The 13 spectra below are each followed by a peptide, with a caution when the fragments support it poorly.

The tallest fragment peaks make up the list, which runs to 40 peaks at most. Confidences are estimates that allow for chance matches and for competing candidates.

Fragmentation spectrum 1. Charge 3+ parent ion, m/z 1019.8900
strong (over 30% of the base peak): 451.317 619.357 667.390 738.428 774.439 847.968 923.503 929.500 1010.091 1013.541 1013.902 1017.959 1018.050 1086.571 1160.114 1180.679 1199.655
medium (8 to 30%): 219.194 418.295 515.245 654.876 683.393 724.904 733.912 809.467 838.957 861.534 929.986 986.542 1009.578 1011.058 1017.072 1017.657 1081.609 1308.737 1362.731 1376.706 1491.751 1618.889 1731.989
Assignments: y(1) (451.317), y(3) (667.390), y(4) (738.428), y(5) (809.467), y(6) (923.503), y(7) (1086.571), y(8) (1199.655), y(9) (1362.731), y(10) (1491.751), b(1) (418.295), b(5) (861.534), b(7) (1081.609), b(8) (1180.679), b(10) (1308.737), y(15)-H2O²⁺ (929.986), prec-H2O³⁺ (1013.541)
Match: (itraq8)-LTQTIGYVGAGTVEYLYNAATDK(itraq8) via the M+1 peak [99%]

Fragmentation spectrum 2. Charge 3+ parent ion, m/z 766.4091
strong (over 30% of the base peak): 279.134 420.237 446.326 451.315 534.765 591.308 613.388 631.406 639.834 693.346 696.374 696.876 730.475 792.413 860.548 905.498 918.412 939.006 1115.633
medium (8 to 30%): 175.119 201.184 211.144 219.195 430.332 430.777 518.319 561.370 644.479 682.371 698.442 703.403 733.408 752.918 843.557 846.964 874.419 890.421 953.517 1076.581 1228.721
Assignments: y(1) (175.119), y(5) (693.346), y(6) (792.413), y(7) (905.498), y(9) (1115.633), y(10) (1228.721), y(15)²⁺ (939.006), b(1) (420.237), b(6)²⁺ (534.765), b(7)²⁺ (591.308), b(8)²⁺ (639.834), b(9)²⁺ (696.374), b(10)²⁺ (752.918), int LP (211.144), b(9)²⁺ M+1 (696.876)
Match: (itraq8)-DFRTEDLPLIVFANWR via the M+1 peak [99%]

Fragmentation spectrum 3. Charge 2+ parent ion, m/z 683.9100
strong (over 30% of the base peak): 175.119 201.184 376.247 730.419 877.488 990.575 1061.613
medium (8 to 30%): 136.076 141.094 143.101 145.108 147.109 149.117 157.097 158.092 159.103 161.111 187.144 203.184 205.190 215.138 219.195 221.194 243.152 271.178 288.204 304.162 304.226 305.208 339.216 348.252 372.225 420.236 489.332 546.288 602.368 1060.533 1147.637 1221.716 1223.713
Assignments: y(1) (175.119), y(2) (288.204), y(6) (602.368), y(8) (730.419), y(9) (877.488), y(10) (990.575), b(1) (376.247), b(2) (489.332), y(1)-NH3 (158.092), y(2)-NH3 (271.178), y(3)-NH3 (372.225), a(1) (348.252), int GV (157.097), int TL-CO (187.144), int TL (215.138)
Match: (itraq8)-ALFGAGGVTLR via the M+1 peak [99%]

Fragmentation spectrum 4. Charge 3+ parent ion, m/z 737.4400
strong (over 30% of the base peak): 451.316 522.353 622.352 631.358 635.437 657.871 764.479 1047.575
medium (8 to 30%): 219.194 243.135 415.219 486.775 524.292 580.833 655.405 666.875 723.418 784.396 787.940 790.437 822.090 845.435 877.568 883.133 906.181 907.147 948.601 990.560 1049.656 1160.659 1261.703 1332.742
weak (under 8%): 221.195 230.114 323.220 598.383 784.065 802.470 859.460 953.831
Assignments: y(1) (451.316), y(2) (522.353), y(3) (635.437), y(4) (764.479), y(5) (877.568), y(6) (948.601), y(7) (1049.656), b(4) (790.437), b(6) (990.560), b(7) (1047.575), b(8) (1160.659), b(9) (1261.703), b(10) (1332.742), b(5)-H2O (859.460), int LE (243.135), int TALE (415.219)
Match: (itraq8)-ADLWSLGITALELAK(itraq8) via the M+1 peak [99%]

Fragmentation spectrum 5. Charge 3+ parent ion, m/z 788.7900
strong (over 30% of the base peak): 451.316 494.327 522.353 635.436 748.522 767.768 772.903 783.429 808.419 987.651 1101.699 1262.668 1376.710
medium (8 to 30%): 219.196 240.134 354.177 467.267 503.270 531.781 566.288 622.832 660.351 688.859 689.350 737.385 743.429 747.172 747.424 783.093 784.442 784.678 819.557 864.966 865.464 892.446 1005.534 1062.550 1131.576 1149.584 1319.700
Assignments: y(1) (451.316), y(2) (522.353), y(3) (635.436), y(4) (748.522), y(5) (819.557), y(7) (987.651), y(7)²⁺ (494.327), y(9) (1101.699), b(5) (892.446), b(6) (1005.534), b(7) (1062.550), b(8) (1149.584), b(9) (1262.668), b(10) (1319.700), b(11) (1376.710), b(8)-H2O (1131.576), int PAA (240.134)
Match: (itraq8)-YGGFYLGSIGGPAAILAK(itraq8) via the M+1 peak [99%]

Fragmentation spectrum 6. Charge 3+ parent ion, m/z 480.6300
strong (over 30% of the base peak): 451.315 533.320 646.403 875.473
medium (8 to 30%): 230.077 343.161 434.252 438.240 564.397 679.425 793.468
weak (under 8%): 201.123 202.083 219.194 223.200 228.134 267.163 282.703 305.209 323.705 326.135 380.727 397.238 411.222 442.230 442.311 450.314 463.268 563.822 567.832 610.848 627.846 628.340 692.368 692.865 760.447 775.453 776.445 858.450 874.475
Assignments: y(1) (451.315), y(2) (564.397), y(2)²⁺ (282.703), y(3) (679.425), y(4) (793.468), y(4)²⁺ (397.238), b(1) (434.252), b(2) (533.320), b(3) (646.403), b(4) (760.447), b(5) (875.473), y(4)-H2O (775.453), y(4)-NH3 (776.445), b(5)-NH3 (858.450), int ND-CO (202.083), int LN (228.134), int ND (230.077), int LND (343.161), int VLND (442.230), tag ion (305.209)
Match: (itraq8)-EVLNDLK(itraq8) via the M+1 peak [99%]

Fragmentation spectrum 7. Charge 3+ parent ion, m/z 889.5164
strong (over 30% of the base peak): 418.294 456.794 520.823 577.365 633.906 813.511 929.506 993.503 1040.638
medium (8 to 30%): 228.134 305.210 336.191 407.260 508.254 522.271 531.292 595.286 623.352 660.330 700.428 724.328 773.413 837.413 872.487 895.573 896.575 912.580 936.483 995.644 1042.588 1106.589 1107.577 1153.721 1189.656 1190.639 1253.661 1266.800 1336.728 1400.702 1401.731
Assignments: y(4) (508.254), y(5) (595.286), y(6) (724.328), y(7) (837.413), y(8) (936.483), y(9) (993.503), y(10) (1106.589), y(11) (1253.661), b(1) (418.294), b(5) (700.428), b(6) (813.511), b(7) (912.580), b(8) (1040.638), b(9) (1153.721), b(10) (1266.800), y(6)-CH4SO (660.330), y(7)-CH4SO (773.413), y(8)-CH4SO (872.487), y(9)-CH4SO (929.506), y(10)-CH4SO (1042.588), y(11)-CH4SO (1189.656), y(12)-CH4SO (1336.728), int VQ (228.134), tag ion (305.210)
Match: (itraq8)-IPAGGLVQLLFFIGVLESSVM(ox)R [99%]

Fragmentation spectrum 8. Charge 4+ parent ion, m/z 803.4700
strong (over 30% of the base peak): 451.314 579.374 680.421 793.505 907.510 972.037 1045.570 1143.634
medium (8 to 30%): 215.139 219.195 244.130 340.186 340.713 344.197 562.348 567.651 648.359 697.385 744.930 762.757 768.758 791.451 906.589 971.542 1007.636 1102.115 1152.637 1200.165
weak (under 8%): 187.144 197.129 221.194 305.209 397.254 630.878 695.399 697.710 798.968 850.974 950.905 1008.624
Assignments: y(1) (451.314), y(2) (579.374), y(3) (680.421), y(3)²⁺ (340.713), y(4) (793.505), y(4)²⁺ (397.254), y(5) (906.589), y(6) (1007.636), b(5)²⁺ (630.878), b(6)²⁺ (695.399), b(7)²⁺ (744.930), b(9)²⁺ (850.974), b(10)²⁺ (907.510), b(11)²⁺ (972.037), b(12)²⁺ (1045.570), b(13)²⁺ (1102.115), b(14)²⁺ (1152.637), y(2)-NH3 (562.348), b(14)-H2O²⁺ (1143.634), b(15)-H2O²⁺ (1200.165), int LT-CO (187.144), int LT-H2O (197.129), int LT (215.139), int PIE (340.186), tag ion (305.209)
Match: (itraq8)-FYNK(itraq8)VEVDPIEFLTIITQK(itraq8) via the M+1 peak [99%]

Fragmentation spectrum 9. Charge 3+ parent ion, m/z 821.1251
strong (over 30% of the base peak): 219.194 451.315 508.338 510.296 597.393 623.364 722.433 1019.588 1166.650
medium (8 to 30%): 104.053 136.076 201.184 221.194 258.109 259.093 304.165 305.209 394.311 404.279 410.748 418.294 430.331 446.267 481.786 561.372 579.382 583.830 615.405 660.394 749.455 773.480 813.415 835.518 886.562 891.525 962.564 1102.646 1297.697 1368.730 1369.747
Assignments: y(1) (451.315), y(2) (508.338), y(3) (623.364), y(4) (722.433), y(5) (835.518), b(1) (418.294), b(4) (749.455), b(6) (891.525), b(7) (962.564), b(8) (1019.588), b(9) (1166.650), b(10) (1297.697), b(11) (1368.730), b(9)-CH4SO (1102.646), int QE (258.109), immonium M (104.053), tag ion (305.209)
Match: (itraq8)-LAM(ox)LAAAGFMAQELVDGK(itraq8) via the M+1 peak [99%]

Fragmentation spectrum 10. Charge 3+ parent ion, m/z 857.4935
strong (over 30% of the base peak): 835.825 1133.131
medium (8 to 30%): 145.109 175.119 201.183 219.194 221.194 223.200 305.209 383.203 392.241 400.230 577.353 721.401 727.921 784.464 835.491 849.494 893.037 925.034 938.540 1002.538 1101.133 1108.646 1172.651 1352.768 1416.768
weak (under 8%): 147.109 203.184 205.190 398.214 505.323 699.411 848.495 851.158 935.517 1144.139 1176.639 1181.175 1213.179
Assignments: y(1) (175.119), y(4) (400.230), y(10) (1002.538), y(12) (1172.651), y(14) (1416.768), y(15)²⁺ (925.034), b(1) (392.241), b(2) (505.323), b(4) (721.401), b(5)²⁺ (577.353), b(7)²⁺ (699.411), b(8)²⁺ (727.921), b(9)²⁺ (784.464), b(11)²⁺ (848.495), y(4)-NH3 (383.203), y(10)-CH4SO (938.540), y(12)-CH4SO (1108.646), y(14)-CH4SO (1352.768), y(15)-CH4SO²⁺ (893.037), prec-CH4SO³⁺ (835.825), prec-H2O³⁺ (851.158), tag ion (305.209)
Match: (itraq8)-SLTDK(itraq8)PFGIGATLLM(ox)PGAR via the M+1 peak [99%]

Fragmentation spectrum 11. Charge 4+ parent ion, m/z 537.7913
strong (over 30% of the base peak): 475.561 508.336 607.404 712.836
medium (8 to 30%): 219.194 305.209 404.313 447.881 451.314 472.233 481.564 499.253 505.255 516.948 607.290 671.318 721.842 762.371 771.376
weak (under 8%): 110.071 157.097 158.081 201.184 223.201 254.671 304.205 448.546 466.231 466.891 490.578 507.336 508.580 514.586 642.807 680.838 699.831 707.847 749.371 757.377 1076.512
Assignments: y(1) (451.314), y(2) (508.336), y(2)²⁺ (254.671), y(3) (607.404), y(3)²⁺ (304.205), b(7) (1076.512), b(8)²⁺ (607.290), b(9)²⁺ (642.807), b(10)²⁺ (671.318), b(10)³⁺ (447.881), b(11)²⁺ (721.842), b(11)³⁺ (481.564), b(12)²⁺ (771.376), b(12)³⁺ (514.586), b(11)-H2O²⁺ (712.836), b(12)-H2O²⁺ (762.371), int GV (157.097), immonium H (110.071), tag ion (305.209)
Match: (itraq8)-M(ox)CGVDHIHAGTVVGK(itraq8) [90%]; alternatively (itraq8)-MCGVDH(ox)IHAGTVVGK(itraq8) [5%]
Too few site-determining ions to place the modification firmly.

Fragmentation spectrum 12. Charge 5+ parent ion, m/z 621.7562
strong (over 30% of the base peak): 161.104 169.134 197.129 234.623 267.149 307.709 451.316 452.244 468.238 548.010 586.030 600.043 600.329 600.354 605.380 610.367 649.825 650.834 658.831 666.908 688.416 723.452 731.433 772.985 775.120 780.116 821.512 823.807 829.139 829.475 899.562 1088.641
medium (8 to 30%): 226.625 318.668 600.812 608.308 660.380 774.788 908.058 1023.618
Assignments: y(8)²⁺ (610.367), y(9)²⁺ (666.908), y(10)²⁺ (723.452), y(11)²⁺ (772.985), y(12)²⁺ (821.512), y(12)³⁺ (548.010), b(7)²⁺ (608.308), b(8)²⁺ (658.831), b(8)-H2O²⁺ (649.825)
Match: (itraq8)-RM(ox)P(ox)AFFETFPVILVDK(itraq8)DGIIR [35%]

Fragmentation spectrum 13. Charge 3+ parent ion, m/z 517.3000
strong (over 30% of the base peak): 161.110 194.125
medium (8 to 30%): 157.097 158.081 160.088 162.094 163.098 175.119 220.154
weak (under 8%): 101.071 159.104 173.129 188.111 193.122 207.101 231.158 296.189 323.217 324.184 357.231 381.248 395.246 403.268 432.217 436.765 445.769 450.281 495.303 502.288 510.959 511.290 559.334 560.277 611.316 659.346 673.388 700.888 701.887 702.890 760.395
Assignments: y(1) (175.119), y(3) (432.217), y(4) (560.277), y(5) (659.346), y(6) (760.395), b(1)²⁺ (231.158), b(5)²⁺ (395.246), b(6)²⁺ (445.769), b(7)²⁺ (495.303), b(8)²⁺ (559.334), b(4)-NH3 (673.388), b(6)-H2O²⁺ (436.765), prec-H2O³⁺ (510.959), prec-NH3³⁺ (511.290), immonium Q (101.071)
Match: (itraq8)-RATGVTVQQQ(deam)R via the M+1 peak [35%]; alternatively (itraq8)-RATGVTVQQ(deam)QR via the M+1 peak [30%]

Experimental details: The biological material was derived from Phaeodactylum tricornutum. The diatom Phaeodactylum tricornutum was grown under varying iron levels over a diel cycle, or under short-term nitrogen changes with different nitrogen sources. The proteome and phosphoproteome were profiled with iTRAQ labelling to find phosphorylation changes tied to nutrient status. Digestion: trypsin. The instrument used was LTQ Orbitrap Velos.